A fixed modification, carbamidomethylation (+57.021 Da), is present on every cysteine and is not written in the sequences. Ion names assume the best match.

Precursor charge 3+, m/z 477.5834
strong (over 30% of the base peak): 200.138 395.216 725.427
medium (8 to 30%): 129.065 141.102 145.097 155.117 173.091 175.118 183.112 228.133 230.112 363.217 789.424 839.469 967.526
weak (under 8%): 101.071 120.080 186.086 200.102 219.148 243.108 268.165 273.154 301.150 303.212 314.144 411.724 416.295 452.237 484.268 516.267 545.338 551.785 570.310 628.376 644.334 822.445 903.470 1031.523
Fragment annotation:
ion	m/z
internal-AG-CO	101.07
internal-AG	129.07
internal-TA-CO	145.10
internal-TA	173.09
y1	175.12
internal-AN	186.09
internal-AGA	200.10
a2	200.14
b2	228.13
internal-TAG	230.11
internal-GAN	243.11
internal-TAGA	301.15
y2	303.21
internal-AGAN	314.14
y6-CH4SO++	363.22
y6++	395.22
y3	416.30
y7++	452.24
y9-CH4SO++	484.27
y9++	516.27
y4	545.34
y10++	551.79
y5-CH4SO	628.38
y6-CH4SO	725.43
y6	789.42
y7-CH4SO	839.47
y7	903.47
y9-CH4SO	967.53
y9	1031.52
Top candidate: NITAGANPM[Oxidation]EIKR (confidence 0.99)
Elemental formula: C59H103N19O20S | Theoretical neutral mass: 1429.7347 Da | Precursor mass error: -4.5 ppm | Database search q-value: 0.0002 | Organism: Nitrospira moscoviensis | Precursor neutral mass: 1429.728 Da | Residues the ladder does not order: N1-I2, G5-A6, P8-M9

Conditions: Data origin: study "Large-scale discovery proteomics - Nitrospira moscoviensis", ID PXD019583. Sample from Nitrospira moscoviensis. Experimental condition: run type: fraction series; strain: M-1; genome: NZ_CP011801.1; material: cells; medium: NOB mineral salts medium with nitrite; setting: membrane bioreactor, steady state; extract: soluble protein fraction, high pH reversed-phase fractionated; fraction: high pH fraction 5. The peptides result from digestion with trypsin. Instrument: Q Exactive.